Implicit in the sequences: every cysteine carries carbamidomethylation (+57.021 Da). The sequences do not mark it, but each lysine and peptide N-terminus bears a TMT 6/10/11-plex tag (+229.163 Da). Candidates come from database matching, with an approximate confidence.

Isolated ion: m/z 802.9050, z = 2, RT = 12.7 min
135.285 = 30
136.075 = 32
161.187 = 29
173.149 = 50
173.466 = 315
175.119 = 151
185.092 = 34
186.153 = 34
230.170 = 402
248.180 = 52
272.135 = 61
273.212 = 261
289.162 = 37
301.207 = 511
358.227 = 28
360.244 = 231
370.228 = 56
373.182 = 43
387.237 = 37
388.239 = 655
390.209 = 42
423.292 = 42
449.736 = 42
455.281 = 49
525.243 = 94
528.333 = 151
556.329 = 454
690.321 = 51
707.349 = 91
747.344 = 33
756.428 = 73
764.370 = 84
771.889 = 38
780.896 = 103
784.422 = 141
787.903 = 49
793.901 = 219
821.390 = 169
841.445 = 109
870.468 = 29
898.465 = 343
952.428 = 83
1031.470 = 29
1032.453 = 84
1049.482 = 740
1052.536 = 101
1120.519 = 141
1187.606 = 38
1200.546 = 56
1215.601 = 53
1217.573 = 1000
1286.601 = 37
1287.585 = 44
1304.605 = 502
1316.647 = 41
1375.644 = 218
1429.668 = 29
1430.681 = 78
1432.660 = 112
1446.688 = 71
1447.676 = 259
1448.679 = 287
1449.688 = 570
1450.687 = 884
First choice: ASPAPMGGPGYTNR
Match confidence: almost certain, 99%
Modifications: only the fixed ones
Elemental formula: C66[13C]4H110N19[15N]O21S
Monoisotopic mass: 1603.7980 Da
Mass error: -1.6 ppm
Source protein: PH-response regulator protein palI/RIM9 (CTHT_0012140, G0S129)
Species: Chaetomium thermophilum
Matched peaks:
135.285 = 30 <?>
136.075 = 32 <Y immonium>
161.187 = 29 <?>
173.149 = 50 <?>
173.466 = 315 <?>
175.119 = 151 <y1>
185.092 = 34 <int(SP)>
186.153 = 34 <?>
230.170 = 402 <whole tag>
248.180 = 52 <?>
272.135 = 61 <y2-NH3>
273.212 = 261 <a1>
289.162 = 37 <y2>
301.207 = 511 <b1>
358.227 = 28 <?>
360.244 = 231 <a2>
370.228 = 56 <b2-H2O>
373.182 = 43 <y3-NH3>
387.237 = 37 <?>
388.239 = 655 <b2>
390.209 = 42 <y3>
423.292 = 42 <?>
449.736 = 42 <?>
455.281 = 49 <?>
525.243 = 94 <y10^2>
528.333 = 151 <a4>
556.329 = 454 <b4>
690.321 = 51 <y6-NH3>
707.349 = 91 <y6>
747.344 = 33 <y7-NH3>
756.428 = 73 <a6>
764.370 = 84 <y7>
771.889 = 38 <?>
780.896 = 103 <?>
784.422 = 141 <b6>
787.903 = 49 <?>
793.901 = 219 <p-H2O^2>
821.390 = 169 <y8>
841.445 = 109 <b7>
870.468 = 29 <a8>
898.465 = 343 <b8>
952.428 = 83 <y9>
1031.470 = 29 <y10-H2O>
1032.453 = 84 <y10-NH3>
1049.482 = 740 <y10>
1052.536 = 101 <b10>
1120.519 = 141 <y11>
1187.606 = 38 <a11>
1200.546 = 56 <y12-NH3>
1215.601 = 53 <b11>
1217.573 = 1000 <y12>
1286.601 = 37 <y13-H2O>
1287.585 = 44 <y13-NH3>
1304.605 = 502 <y13>
1316.647 = 41 <b12>
1375.644 = 218 <?>
1429.668 = 29 <?>
1430.681 = 78 <b13>
1432.660 = 112 <?>
1446.688 = 71 <?>
1447.676 = 259 <?>
1448.679 = 287 <?>
1449.688 = 570 <?>
1450.687 = 884 <?>

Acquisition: Source organism: Thermochaetoides thermophila. Sample conditions: strain: CGMCC 3.17990; material: mycelium; medium: CCM medium; time: 3 days growth; temperature: 30, 50 and 55 °C mixed in one TMT set; fraction: 15. Proteolysis was carried out with trypsin. Fragmentation was carried out by HCD, with Q Exactive Plus as the instrument.